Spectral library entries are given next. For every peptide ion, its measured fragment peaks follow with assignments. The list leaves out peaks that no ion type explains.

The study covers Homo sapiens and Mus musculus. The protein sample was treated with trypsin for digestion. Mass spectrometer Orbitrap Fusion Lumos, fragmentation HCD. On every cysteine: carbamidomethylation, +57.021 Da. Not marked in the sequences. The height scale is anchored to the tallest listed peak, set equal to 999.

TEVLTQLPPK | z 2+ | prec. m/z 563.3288
147.1129	527	y1
203.1027	597	a2
231.0977	896	b2
244.1659	319	y2
330.1665	301	b3
341.2186	999	y3
683.4084	511	y6
796.4928	671	y7
895.5613	790	y8
Confidence: 99%

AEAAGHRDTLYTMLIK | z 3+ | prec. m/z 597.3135
147.1130	128	y1
173.0923	390	a2
201.0873	373	b2
260.1975	102	y2
272.1248	140	b3
373.2816	37	y3
455.2136	38	b9^2+
506.9424	41	y13^3+
511.7555	37	b10^2+
530.6217	163	y14^3+
593.2874	38	b11^2+
605.3702	57	y5
634.8055	130	b12-18^2+
643.8112	124	b12^2+
695.8805	68	y11^2+
700.3257	73	b13-18^2+
709.3322	86	b13^2+
724.3913	339	y12^2+
759.9097	377	y13^2+
765.8735	50	b14^2+
768.4334	97	y6
786.9183	44	y14-17^2+
795.4283	999	y14^2+
850.9435	36	y15-18^2+
859.9492	141	y15^2+
Confidence: 99%